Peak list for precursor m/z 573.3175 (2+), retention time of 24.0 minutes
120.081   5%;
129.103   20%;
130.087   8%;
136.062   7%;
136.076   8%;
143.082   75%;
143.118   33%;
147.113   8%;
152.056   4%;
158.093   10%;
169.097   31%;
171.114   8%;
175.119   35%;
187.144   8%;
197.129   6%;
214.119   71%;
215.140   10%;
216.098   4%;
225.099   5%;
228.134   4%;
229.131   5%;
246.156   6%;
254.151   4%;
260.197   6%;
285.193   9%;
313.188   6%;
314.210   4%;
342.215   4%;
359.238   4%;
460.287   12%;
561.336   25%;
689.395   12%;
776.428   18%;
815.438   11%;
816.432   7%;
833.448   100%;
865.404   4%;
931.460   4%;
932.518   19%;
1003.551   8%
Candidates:
  AAAVGSQTTLAR (high)
Monoisotopic mass: 1144.6200 Da | Mass error: +0.4 ppm | Explained intensity: 80% | Cleavages seen: 10 of 11 | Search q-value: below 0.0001 | Protein: Copper-exporting P-type ATPase (copA, B4F1P1) | Residues: 553-564 | Precursor neutral mass: 1144.620 Da | Order not shown by the fragments: none
Matched peaks:
175.119	y1+
246.156	y2+
359.238	y3+
460.287	y4+
561.336	y5+
689.395	y6+
776.428	y7+
833.448	y8+
932.518	y9+
1003.551	y10+
143.082	b2+
214.119	b3+
313.188	b4+
158.093	y1-NH3+
229.131	y2-NH3+
342.215	y3-NH3+
815.438	y8-H2O+
285.193	a4+
143.118	int. AV-CO
171.114	int. AV
187.144	int. TL-CO
197.129	int. TL-H2O
215.140	int. TL
216.098	int. SQ
228.134	int. AVG

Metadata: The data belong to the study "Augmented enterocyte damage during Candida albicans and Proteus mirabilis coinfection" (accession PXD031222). Species listed for the study: Candida albicans and Proteus mirabilis HI4320. The sample: strain: HI4320; medium: KBM cell culture medium; treatment: none (unconditioned medium); time: 5 h. Enzyme used for proteolysis: trypsin. Spectra from Q Exactive HF.